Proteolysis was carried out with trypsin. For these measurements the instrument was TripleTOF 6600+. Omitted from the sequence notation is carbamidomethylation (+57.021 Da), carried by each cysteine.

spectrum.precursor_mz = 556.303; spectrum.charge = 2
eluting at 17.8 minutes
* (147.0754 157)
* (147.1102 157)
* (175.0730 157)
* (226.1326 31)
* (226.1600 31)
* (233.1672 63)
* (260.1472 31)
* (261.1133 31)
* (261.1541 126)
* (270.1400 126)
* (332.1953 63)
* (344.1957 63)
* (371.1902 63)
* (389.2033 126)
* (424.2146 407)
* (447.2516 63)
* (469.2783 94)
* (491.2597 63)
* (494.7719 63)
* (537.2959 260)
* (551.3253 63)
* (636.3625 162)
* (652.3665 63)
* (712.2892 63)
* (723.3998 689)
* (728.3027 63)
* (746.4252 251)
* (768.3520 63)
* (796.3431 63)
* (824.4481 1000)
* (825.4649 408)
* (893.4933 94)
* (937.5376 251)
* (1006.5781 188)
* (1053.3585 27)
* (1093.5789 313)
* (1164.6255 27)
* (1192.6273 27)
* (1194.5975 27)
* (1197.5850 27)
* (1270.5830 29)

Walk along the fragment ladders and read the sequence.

The precursor has m/z 556.303 and charge 2+, which gives a neutral mass of 1110.591 Da.

y series (read from the C-terminus; start 19.018, water plus a proton):
y1 147.1102: +128.0924 = K
y2 261.1541: +114.0439 = N
y3 424.2146: +163.0605 = Y
y4 537.2959: +113.0813 = L/I
y5 636.3625: +99.0666 = V
y6 723.3998: +87.0373 = S
y7 824.4481: +101.0483 = T
y8 937.5376: +113.0895 = L/I
Remainder from the last y ion to MH+: 174.06 = a mass that would fit S + S

b ladder as read from the N-terminus, with a proton (1.007) as the base:
b2 175.0730: +174.0657 = a mass that would fit S + S
b4 389.2033: +214.1303 = maybe L/I + T; order not shown

Reading, N- to C-terminus: <174.0657>LTSVLYNK (unresolved stretches are given as masses). L = Leu or Ile.

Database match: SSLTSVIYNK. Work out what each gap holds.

- SS: calculated 174.064, observed 174.0657
Calculated mass 1110.592 Da; observed 1110.591 Da.

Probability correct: 99%
Ion assignments: 824.4481 -> y7; 723.3998 -> y6; 424.2146 -> y3; 537.2959 -> y4; 937.5376 -> y8; 636.3625 -> y5; 147.0754 -> a2; 147.1102 -> y1; 175.0730 -> b2; 261.1541 -> y2; 270.1400 -> b3-H2O; 389.2033 -> b4; 469.2783 -> y8++; 371.1902 -> b4-H2O